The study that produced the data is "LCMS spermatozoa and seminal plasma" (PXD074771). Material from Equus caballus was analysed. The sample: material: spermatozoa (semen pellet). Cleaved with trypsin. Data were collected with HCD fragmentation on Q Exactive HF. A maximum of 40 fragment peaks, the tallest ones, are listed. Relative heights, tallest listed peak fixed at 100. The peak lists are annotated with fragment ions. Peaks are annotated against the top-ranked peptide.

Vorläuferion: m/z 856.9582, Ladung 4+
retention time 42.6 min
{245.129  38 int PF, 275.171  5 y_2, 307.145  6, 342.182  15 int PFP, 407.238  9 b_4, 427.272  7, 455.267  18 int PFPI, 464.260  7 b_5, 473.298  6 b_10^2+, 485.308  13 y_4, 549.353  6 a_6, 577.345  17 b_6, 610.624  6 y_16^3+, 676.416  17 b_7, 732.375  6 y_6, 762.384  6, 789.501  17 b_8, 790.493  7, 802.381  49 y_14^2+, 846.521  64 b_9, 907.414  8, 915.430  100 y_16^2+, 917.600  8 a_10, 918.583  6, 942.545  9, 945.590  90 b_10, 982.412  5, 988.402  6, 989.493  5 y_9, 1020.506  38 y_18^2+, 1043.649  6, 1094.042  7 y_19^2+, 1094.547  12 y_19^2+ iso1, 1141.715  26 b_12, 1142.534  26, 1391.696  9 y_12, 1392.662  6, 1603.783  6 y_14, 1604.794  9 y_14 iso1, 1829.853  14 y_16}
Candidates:
1. AVVHGIVLGVPVPFPIPEPDGC(cam)K(cam)SGISC(cam)PIQK 70%
Precursor neutral mass: 3423.804 Da